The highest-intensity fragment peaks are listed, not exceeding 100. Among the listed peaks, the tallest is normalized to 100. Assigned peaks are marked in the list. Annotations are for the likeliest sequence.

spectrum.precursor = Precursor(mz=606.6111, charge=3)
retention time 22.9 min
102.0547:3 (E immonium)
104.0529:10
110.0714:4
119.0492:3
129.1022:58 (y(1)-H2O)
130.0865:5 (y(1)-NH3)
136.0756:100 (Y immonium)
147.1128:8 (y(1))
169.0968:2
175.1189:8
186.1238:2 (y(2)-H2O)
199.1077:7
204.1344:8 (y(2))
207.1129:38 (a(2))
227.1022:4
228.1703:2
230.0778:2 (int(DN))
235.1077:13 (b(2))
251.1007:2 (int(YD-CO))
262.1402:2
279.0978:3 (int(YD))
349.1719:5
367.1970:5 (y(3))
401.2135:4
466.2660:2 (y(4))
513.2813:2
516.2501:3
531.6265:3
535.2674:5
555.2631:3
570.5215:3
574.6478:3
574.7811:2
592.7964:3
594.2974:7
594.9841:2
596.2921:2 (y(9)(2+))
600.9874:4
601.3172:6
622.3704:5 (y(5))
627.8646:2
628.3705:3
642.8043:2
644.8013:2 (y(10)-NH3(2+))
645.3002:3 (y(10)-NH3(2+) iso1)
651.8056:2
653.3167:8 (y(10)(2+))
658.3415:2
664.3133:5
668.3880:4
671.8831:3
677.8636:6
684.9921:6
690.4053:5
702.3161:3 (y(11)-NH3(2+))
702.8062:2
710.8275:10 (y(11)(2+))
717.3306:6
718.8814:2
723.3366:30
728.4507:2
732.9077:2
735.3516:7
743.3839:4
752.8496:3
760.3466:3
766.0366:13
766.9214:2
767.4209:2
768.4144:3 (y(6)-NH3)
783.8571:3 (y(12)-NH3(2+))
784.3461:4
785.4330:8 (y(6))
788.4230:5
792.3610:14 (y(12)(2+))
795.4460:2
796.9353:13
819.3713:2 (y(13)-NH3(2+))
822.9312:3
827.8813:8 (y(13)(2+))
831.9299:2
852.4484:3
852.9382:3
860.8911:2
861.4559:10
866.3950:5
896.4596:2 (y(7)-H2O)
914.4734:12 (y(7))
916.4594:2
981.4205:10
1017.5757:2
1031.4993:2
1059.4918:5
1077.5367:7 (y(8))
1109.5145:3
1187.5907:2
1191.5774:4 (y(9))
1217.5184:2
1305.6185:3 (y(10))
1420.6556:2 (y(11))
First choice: YAYDNNYEYRVYGK (near certain, 99%)
Matched intensity: 54%
Backbone bonds with an ion: 13 of 13
Source protein: Lipoprotein (Amuc_0074, B2ULD0)
Neutral mass: 1816.811 Da
Residues the ladder does not order: none

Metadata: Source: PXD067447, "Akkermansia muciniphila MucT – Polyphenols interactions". The sample was prepared from Akkermansia muciniphila ATCC BAA-835. Conditions of this sample: strain: MucT (ATCC BAA-835); material: cells; medium: basal medium; treatment: vehicle control; time: 21 h. The digesting enzyme was trypsin. The fragmentation method was HCD, and the measurements were made on Orbitrap Exploris 480.